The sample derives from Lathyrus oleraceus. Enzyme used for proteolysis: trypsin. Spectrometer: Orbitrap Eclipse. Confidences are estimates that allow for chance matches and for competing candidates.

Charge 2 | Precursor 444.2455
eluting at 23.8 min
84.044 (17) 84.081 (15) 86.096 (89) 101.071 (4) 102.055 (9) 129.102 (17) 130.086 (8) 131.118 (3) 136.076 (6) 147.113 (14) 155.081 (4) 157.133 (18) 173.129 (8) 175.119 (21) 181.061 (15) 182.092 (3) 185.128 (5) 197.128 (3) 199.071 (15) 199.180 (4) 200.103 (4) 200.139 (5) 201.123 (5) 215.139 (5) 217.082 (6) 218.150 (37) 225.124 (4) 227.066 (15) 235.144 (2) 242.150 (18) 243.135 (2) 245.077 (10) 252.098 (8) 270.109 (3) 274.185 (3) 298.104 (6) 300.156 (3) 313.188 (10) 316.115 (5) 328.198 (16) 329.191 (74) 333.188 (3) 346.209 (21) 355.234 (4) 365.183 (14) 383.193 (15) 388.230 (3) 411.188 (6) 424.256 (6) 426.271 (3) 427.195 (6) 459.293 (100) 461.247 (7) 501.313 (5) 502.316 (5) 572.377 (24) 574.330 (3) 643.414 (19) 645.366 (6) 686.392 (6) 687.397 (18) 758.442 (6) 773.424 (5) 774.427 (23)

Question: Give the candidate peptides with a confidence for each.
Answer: EDAILQAK 0.99

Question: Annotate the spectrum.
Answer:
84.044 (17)[imm. E-H2O] 84.081 (15)[imm. K-NH3] 86.096 (89)[imm. L/I] 101.071 (4)[imm. Q] 102.055 (9)[a(1)] 129.102 (17)[y(1)-H2O] 130.086 (8)[y(1)-NH3] 131.118 (3)[?] 136.076 (6)[?] 147.113 (14)[y(1)] 155.081 (4)[?] 157.133 (18)[AI-CO internal] 173.129 (8)[?] 175.119 (21)[?] 181.061 (15)[?] 182.092 (3)[?] 185.128 (5)[AI internal] 197.128 (3)[?] 199.071 (15)[?] 199.180 (4)[?] 200.103 (4)[QA internal] 200.139 (5)[y(2)-H2O] 201.123 (5)[y(2)-NH3] 215.139 (5)[?] 217.082 (6)[a(2)] 218.150 (37)[y(2)] 225.124 (4)[?] 227.066 (15)[b(2)-H2O] 235.144 (2)[?] 242.150 (18)[LQ internal] 243.135 (2)[?] 245.077 (10)[b(2)] 252.098 (8)[?] 270.109 (3)[?] 274.185 (3)[?] 298.104 (6)[b(3)-H2O] 300.156 (3)[DAI internal] 313.188 (10)[LQA internal] 316.115 (5)[b(3)] 328.198 (16)[y(3)-H2O] 329.191 (74)[?] 333.188 (3)[?] 346.209 (21)[y(3)] 355.234 (4)[ILQ internal] 365.183 (14)[?] 383.193 (15)[?] 388.230 (3)[?] 411.188 (6)[b(4)-H2O] 424.256 (6)[?] 426.271 (3)[AILQ internal] 427.195 (6)[?] 459.293 (100)[y(4)] 461.247 (7)[?] 501.313 (5)[?] 502.316 (5)[?] 572.377 (24)[y(5)] 574.330 (3)[?] 643.414 (19)[y(6)] 645.366 (6)[?] 686.392 (6)[?] 687.397 (18)[?] 758.442 (6)[y(7)] 773.424 (5)[?] 774.427 (23)[?]
Likely co-fragmented peptide: LSGQINVR, 2+, precursor 443.76. Ions: 175.12 y(1), 388.23 y(3), 501.31 y(4), 686.39 y(6), 773.42 y(7)